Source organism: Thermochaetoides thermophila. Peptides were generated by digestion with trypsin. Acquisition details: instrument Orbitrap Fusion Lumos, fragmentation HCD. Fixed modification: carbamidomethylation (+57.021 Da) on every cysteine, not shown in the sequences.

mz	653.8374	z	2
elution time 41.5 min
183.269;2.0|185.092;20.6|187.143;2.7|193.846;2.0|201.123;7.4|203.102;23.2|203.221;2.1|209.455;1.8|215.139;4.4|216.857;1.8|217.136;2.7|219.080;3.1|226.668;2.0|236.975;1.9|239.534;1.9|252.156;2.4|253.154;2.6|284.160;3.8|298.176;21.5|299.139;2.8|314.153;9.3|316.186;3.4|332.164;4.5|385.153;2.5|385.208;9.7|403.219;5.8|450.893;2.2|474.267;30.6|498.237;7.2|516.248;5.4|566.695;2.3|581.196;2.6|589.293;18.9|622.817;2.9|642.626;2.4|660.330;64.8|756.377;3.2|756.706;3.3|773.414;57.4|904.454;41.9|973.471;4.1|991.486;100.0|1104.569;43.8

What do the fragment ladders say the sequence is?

The precursor at m/z 653.8374 with charge 2+ has a neutral mass of 1305.660 Da.

The y-ion series, read from the C-terminus, with a start of 19.018 (water plus a proton):
y(n) 474.267: +455.249 = a gap, left open
y(n) 589.293: +115.026 = D
y(n) 660.330: +71.037 = A
y(n) 773.414: +113.084 = L/I
y(n) 904.454: +131.040 = M
y(n) 991.486: +87.032 = S
y(n) 1104.569: +113.083 = L/I
Going from the last y ion to the whole peptide (MH+): 202.10 = a gap consistent with T + T

b ladder from the N-terminus, baseline proton = 1.007:
b2 203.102: +202.095 = perhaps A + M, or T + T (order unknown)
b3 316.186: +113.084 = L/I
b4 403.219: +87.033 = S

These steps get as far as [202.095]LSMLAD[455.249], leaving the gaps open. Any L could be I.

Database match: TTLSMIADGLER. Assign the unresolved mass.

- TT: calculated 202.095, observed 202.095
- GLER: calculated 455.249, observed 455.249
The peptide's calculated mass is 1305.660 Da.

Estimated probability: 99%
Explained peaks: b2-H2O = 185.092 | internal TL-CO = 187.143 | internal LS = 201.123 | b2 = 203.102 | internal TL = 215.139 | internal SM = 219.080 | b3-H2O = 298.176 | internal LSM-H2O = 314.153 | b3 = 316.186 | internal LSM = 332.164 | b4-H2O = 385.208 | b4 = 403.219 | y4 = 474.267 | b5-H2O = 516.248 | y5 = 589.293 | y6 = 660.330 | y7 = 773.414 | y8 = 904.454 | y9-H2O = 973.471 | y9 = 991.486 | y10 = 1104.569